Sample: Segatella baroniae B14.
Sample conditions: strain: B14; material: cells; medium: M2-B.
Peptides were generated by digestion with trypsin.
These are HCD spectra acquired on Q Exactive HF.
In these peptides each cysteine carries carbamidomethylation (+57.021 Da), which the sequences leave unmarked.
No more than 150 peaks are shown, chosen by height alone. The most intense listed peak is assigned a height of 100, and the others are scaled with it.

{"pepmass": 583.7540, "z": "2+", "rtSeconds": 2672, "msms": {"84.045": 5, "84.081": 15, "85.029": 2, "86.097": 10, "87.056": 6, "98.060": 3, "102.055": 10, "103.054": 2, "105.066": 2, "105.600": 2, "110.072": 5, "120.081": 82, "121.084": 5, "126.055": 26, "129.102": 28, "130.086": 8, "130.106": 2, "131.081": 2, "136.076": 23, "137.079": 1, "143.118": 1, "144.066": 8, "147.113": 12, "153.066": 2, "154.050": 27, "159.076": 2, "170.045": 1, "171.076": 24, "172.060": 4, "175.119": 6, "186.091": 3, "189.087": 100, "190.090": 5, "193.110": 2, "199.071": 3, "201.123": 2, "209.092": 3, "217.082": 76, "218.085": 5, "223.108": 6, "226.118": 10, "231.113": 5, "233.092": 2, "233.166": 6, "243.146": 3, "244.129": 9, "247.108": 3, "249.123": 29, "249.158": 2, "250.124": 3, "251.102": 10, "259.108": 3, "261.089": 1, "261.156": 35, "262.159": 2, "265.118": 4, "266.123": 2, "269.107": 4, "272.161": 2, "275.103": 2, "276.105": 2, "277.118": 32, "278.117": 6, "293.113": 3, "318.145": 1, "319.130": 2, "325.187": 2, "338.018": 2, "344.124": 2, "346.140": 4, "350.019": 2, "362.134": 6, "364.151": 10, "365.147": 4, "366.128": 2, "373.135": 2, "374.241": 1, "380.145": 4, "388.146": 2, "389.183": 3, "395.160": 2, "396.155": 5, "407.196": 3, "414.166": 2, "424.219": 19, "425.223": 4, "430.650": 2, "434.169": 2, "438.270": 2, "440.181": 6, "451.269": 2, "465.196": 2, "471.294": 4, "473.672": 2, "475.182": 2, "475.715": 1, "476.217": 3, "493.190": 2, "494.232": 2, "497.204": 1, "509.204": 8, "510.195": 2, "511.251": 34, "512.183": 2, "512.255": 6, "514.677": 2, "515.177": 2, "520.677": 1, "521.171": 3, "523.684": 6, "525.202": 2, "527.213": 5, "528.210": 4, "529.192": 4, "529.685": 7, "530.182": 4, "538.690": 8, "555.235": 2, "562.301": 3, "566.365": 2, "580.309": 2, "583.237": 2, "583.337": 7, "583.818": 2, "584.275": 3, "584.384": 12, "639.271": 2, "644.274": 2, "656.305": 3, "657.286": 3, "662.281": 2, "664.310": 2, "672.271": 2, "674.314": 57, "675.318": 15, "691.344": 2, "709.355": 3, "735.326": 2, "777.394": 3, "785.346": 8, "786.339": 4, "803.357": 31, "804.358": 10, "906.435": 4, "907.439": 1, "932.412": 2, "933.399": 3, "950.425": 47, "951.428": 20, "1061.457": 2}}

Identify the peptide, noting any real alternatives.
SEFEYSYNK 99%

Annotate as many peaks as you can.
84.05	immonium E-H2O
84.08	immonium K-NH3
87.06	immonium N
102.06	immonium E
120.08	immonium F
121.08	immonium F M+1
129.10	y1-H2O
130.09	y1-NH3
130.11	y1-H2O M+1
136.08	immonium Y
137.08	immonium Y M+1
147.11	y1
189.09	a2
190.09	a2 M+1
199.07	b2-H2O
217.08	b2
218.09	b2 M+1
223.11	internal-YS-CO
233.09	internal-YS-H2O
243.15	y2-H2O
244.13	y2-NH3
249.12	internal-EF-CO
250.12	internal-EF-CO M+1
251.10	internal-YS
259.11	internal-EF-H2O
261.16	y2
262.16	y2 M+1
265.12	internal-EY-CO
275.10	internal-EY-H2O
277.12	internal-EF
293.11	internal-EY
346.14	b3-H2O
362.13	internal-EYS-H2O
364.15	b3
365.15	internal-SYN
380.15	internal-EYS
396.16	internal-YSY-H2O
407.20	y3-NH3
414.17	internal-YSY
424.22	y3
425.22	y3 M+1
440.18	internal-FEY
465.20	a4
475.18	b4-H2O
475.72	y7++
493.19	b4
511.25	y4
512.26	y4 M+1
527.21	internal-FEYS
528.21	internal-YSYN
656.31	y5-H2O
657.29	y5-NH3
674.31	y5
675.32	y5 M+1
785.35	y6-H2O
803.36	y6
804.36	y6 M+1
932.41	y7-H2O
933.40	y7-NH3
950.43	y7
951.43	y7 M+1
1061.46	y8-H2O

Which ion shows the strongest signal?
Peak m/z 189.087 -> a2: the first 2 residues (SE), charge 1+, minus CO.